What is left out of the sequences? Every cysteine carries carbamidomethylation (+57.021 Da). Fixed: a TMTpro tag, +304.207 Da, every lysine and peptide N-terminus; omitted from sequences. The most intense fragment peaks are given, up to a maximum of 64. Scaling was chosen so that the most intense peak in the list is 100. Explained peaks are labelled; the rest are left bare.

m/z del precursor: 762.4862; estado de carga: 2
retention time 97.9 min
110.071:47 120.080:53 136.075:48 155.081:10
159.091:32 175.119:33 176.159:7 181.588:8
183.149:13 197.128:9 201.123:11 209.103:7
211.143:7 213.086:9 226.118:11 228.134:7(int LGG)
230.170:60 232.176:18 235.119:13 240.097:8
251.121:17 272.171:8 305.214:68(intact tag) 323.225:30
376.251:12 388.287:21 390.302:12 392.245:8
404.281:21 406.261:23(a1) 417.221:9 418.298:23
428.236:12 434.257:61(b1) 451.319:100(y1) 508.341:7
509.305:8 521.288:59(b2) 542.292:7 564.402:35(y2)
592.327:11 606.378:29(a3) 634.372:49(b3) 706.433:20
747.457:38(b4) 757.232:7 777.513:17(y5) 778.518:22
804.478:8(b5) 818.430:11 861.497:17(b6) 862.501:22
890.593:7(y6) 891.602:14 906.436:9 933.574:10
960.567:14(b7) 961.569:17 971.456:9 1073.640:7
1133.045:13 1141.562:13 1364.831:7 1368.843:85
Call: ESILGGVLK
Confidence in the match: secure, 99%
Molecular formula: C57[13C]14H124N12[15N]4O19
Monoisotopic mass: 1522.9580 Da
Explained intensity: 38%
Bonds covered: 8 of 8
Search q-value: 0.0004
Source protein: Dedicator of cytokinesis protein 7 (Dock7, Q8R1A4)
Protein positions: 1491-1499
Order not fixed by the main ion series: none

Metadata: Sample from Mus musculus. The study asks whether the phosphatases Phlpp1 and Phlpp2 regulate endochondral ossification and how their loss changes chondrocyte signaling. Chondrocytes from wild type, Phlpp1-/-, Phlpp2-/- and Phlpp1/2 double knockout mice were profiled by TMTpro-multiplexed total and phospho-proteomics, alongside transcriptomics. The enzyme used for digestion was trypsin. Source instrument: Orbitrap Fusion Lumos.